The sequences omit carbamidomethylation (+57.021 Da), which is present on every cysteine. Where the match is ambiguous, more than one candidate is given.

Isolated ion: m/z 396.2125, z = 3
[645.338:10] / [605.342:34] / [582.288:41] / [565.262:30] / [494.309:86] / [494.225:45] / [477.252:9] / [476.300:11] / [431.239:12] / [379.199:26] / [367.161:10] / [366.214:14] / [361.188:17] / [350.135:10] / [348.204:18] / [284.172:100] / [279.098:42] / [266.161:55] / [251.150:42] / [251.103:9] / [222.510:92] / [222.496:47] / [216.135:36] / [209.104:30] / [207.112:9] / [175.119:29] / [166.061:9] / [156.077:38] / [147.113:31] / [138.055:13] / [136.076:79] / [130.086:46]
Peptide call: SKYDAQPLHK (secure, 99%)
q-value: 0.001; Source protein: Alpha-mannosidase (KK1_034782, A0A151RMH9); Protein's organism: Cajanus cajan; Residues whose order the peaks leave open: S1-K2, P7-L8
Fragment assignments:
147.113 y1
284.172 y2
494.309 y4
216.135 b2
379.199 b3
494.225 b4
565.262 b5
130.086 y1-NH3
266.161 y2-H2O
476.300 y4-H2O
605.342 y5-NH3
361.188 b3-H2O
251.103 YD-CO internal
251.150 LH internal
279.098 YD internal
348.204 PLH internal
350.135 YDA internal
136.076 imm(Y)

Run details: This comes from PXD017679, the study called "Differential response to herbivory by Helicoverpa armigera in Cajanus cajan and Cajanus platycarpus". The sample was obtained from Cajanus cajan. Recorded for this sample: material: leaf. Digestion: trypsin. Measurements were performed with Q Exactive HF as the instrument.